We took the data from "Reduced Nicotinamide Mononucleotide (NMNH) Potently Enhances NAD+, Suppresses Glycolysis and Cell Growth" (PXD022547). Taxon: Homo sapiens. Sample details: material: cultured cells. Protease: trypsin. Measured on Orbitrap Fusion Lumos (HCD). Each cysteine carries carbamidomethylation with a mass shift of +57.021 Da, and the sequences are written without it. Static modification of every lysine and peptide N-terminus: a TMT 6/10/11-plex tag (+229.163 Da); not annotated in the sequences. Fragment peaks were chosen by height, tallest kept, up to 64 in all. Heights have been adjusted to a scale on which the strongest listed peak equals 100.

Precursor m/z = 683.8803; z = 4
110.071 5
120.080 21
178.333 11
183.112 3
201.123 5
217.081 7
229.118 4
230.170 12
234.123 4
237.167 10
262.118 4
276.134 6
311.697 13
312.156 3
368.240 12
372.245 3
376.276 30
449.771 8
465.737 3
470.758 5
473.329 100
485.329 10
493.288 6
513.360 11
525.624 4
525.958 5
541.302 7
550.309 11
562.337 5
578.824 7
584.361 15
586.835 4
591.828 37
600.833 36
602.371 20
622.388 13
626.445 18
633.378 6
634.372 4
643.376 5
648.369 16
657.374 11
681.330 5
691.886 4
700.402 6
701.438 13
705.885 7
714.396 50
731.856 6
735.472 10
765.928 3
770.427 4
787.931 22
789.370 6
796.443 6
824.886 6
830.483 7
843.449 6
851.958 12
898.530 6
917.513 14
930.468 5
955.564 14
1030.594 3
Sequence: AALHLYSNTLNFQISEVEPK
Probability: 0.99
Molecular formula: C119[13C]8H200N28[15N]2O36; Bonds covered: 18 of 19; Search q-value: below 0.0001; Organism: Homo sapiens; Observed mass: 2731.492 Da; Stretches of unproven order: A1-A2
Labelled peaks: y1 (376.276), y2 (473.329), y2 2+ (237.167), y3 (602.371), y4 (701.438), y5 (830.483), y6 (917.513), y7 (1030.594), b2 (372.245), b3 (485.329), b4 (622.388), b4 2+ (311.697), b5 (735.472), b5 2+ (368.240), b6 (898.530), b6 2+ (449.771), b7 2+ (493.288), b8 2+ (550.309), b9 2+ (600.833), b10 2+ (657.374), b11 2+ (714.396), b12 2+ (787.931), b13 2+ (851.958), y3-H2O (584.361), b8-H2O 2+ (541.302), b9-H2O 2+ (591.828), b10-H2O 2+ (648.369), b11-NH3 2+ (705.885), b13-NH3 2+ (843.449), int IS-H2O (183.112), int IS (201.123), int SE (217.081), int EV (229.118), int NF-CO (234.123), int NF (262.118), int FQ (276.134), H immonium (110.071), F immonium (120.080), cleaved tag (230.170)
Another precursor seems to contribute: VAILVDDMADTCGTICHAADK (4+, m/z 684.35): b3 (513.360), y3 (562.337), b4 (626.445), y4 (633.378), y6 (930.468), b7 (955.564)